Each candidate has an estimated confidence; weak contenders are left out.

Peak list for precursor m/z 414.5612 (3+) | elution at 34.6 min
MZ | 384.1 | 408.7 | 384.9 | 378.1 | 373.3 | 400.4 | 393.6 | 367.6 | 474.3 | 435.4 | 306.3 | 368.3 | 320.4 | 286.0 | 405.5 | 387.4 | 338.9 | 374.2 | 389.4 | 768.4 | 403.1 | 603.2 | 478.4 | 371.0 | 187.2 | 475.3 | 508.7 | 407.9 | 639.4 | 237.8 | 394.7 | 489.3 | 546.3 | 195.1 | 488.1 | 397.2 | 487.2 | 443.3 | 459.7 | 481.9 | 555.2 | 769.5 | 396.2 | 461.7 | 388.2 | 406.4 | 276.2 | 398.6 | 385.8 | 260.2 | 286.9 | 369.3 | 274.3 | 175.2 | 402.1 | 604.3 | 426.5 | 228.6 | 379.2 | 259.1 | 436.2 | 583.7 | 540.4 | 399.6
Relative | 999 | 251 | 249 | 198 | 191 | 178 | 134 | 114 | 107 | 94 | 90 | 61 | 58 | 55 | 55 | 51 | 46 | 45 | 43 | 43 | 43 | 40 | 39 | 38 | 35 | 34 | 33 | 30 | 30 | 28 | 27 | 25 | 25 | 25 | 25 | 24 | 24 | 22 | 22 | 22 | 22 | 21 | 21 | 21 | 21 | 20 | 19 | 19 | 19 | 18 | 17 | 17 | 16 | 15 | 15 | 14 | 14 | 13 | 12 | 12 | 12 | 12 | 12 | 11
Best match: HIWDSETLLK
Probability: 0.50
Not ruled out: something else 0.50
Measured neutral mass: 1240.662 Da
Labelled peaks: y(3) (373.3), y(3) isotope (374.2), precursor-H2O+++ (408.7), b(7)++ (435.4), y(4) (474.3), y(4) isotope (475.3), y(5) (603.2), y(5) isotope (604.3), b(5) (639.4), b(6) (768.4), b(6) isotope (769.5)

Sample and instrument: Source organism: Homo sapiens. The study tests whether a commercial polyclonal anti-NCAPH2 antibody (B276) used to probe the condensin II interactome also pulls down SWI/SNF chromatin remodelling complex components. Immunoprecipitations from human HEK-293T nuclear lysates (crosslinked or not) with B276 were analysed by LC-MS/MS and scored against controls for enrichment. Experimental condition: extract: on-bead tryptic digest of immunoprecipitate; method: Orbitrap Fusion Lumos, 50 cm C18 column. The digesting enzyme was trypsin. Note that fragmentation was by CID. Low-resolution MS/MS; allow 0.5 m/z on fragment masses.